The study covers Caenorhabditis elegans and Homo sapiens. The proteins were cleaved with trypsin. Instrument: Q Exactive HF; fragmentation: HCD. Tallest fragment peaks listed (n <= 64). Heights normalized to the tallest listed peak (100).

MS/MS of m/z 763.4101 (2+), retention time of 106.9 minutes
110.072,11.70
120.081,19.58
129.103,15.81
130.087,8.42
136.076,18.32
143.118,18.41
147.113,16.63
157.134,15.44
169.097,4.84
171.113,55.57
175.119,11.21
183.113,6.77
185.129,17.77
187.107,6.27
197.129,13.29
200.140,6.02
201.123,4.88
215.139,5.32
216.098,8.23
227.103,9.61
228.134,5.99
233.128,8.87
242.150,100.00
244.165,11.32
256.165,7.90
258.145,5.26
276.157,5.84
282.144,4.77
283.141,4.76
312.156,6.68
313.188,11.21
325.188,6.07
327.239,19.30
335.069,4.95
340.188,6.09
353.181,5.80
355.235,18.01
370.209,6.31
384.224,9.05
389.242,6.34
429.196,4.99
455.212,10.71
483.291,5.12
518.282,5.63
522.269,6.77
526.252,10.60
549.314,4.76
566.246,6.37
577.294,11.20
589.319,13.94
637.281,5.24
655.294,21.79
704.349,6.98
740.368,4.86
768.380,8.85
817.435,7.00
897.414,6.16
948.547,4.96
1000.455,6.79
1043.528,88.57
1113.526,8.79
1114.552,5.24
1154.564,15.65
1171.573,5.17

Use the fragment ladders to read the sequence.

The precursor, m/z 763.4101 with charge state 2+, has neutral mass 1524.806 Da.

y ladder from the C-terminus, baseline water + proton = 19.018:
y1 147.113: +128.095 = K
y2 276.157: +129.044 = E
y3 389.242: +113.085 = L/I
y4 518.282: +129.040 = E
y5 589.319: +71.037 = A
y6 704.349: +115.030 = D
y7 817.435: +113.086 = L/I
y9 1043.528: +226.093 = a gap (could be E + P, in either order)
y10 1171.573: +128.045 = Q
From: last y ion; to: whole peptide (MH+); difference: 354.24 = an unassigned stretch

b-ion ladder, read starting at the N-terminus, from a single proton (1.007):
b2 171.113: +170.106 = a gap (could be A + V, or G + L/I, in either order)
b3 242.150: +71.037 = A
b4 355.235: +113.085 = L/I
b5 483.291: +128.056 = Q

Combined: {170.106}ALQ{226.093}LDAELEK. These steps give only the mass of each gap. Each L may be isoleucine.

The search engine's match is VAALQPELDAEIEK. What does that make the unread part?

VA accounts for the 170.106 gap (calc. 170.106).
PE accounts for the 226.093 gap (calc. 226.095).
Peptide mass: 1524.804 Da (calculated).

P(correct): 99%
Labelled peaks: y1 147.113, y2 276.157, y3 389.242, y4 518.282, y5 589.319, y6 704.349, y7 817.435, y9 1043.528, y9^2 522.269, y10 1171.573, b2 171.113, b3 242.150, b4 355.235, b5 483.291, y1-18 129.103, y1-17 130.087, y2-18 258.145, y10-17 1154.564, y10-18^2 577.294, a2 143.118, a4 327.239, internal-AL-28 157.134, internal-AL 185.129, internal-PE 227.103, internal-AAL 256.165, internal-ALQ 313.188, internal-PEL 340.188, internal-AALQ 384.224, internal-ELDA 429.196, internal-PELD 455.212, internal-PELDA 526.252, internal-PELDAE 655.294